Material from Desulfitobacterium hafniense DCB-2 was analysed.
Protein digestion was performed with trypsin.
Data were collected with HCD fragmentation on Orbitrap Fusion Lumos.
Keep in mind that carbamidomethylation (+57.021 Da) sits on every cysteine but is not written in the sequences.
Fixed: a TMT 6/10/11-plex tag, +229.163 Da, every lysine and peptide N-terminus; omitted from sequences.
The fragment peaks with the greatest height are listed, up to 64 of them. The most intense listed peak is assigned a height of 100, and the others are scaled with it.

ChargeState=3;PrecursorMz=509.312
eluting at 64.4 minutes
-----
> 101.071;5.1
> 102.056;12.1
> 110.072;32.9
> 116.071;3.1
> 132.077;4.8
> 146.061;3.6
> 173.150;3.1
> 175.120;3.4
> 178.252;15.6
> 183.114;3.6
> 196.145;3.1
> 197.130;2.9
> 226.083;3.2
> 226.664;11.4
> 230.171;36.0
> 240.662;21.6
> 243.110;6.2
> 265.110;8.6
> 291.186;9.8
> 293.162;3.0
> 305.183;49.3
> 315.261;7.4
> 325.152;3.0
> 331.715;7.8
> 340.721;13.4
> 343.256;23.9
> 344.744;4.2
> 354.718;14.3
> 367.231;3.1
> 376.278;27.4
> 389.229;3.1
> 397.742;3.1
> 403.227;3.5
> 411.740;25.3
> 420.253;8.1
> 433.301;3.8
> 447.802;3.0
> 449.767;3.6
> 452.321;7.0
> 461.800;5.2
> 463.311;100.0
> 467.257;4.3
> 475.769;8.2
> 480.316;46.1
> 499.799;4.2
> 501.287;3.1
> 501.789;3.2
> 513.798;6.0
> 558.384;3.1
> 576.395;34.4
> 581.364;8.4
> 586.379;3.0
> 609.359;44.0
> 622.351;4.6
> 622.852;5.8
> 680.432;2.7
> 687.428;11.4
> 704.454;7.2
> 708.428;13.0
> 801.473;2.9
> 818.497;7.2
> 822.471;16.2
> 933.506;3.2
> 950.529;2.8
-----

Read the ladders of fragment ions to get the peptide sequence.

For precursor m/z 509.312 and charge 3+: neutral mass 1524.914 Da.

y series, read from the C-terminus, starting from water plus a proton (19.018):
y1 376.278: +357.260 = K(+229.16)
y2 463.311: +87.033 = S
y3 576.395: +113.084 = L/I
y4 704.454: +128.059 = Q
y5 818.497: +114.043 = N
MH+ - last y ion: 707.42 = residues left unassigned

b series read N-terminus first; origin at a proton (1.007):
b1 343.256: +342.249 = L/I with the terminal +229.16
b2 480.316: +137.060 = H
b3 609.359: +129.043 = E
b4 708.428: +99.069 = V
b5 822.471: +114.043 = N
b6 950.529: +128.058 = Q
The last b ion falls 557.38 short of MH+ minus water, which corresponds to residues left unassigned

We match the spectrum to IHEVNQISK, calculated mass 1524.903 Da. The masses do not tell L from I, so that choice is not read from the ladders.

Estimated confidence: 0.99
Fragment ions:
101.071 imm Q
102.056 imm E
110.072 imm H
230.171 intact tag
240.662 b2²⁺
243.110 int NQ
305.183 b3²⁺
315.261 a1
343.256 b1
354.718 b4²⁺
376.278 y1
403.227 b5-NH3²⁺
411.740 b5²⁺
452.321 a2
463.311 y2
467.257 b6-NH3²⁺
475.769 b6²⁺
480.316 b2
558.384 y3-H2O
576.395 y3
581.364 a3
609.359 b3
680.432 a4
687.428 y4-NH3
704.454 y4
708.428 b4
801.473 y5-NH3
818.497 y5
822.471 b5
933.506 b6-NH3
950.529 b6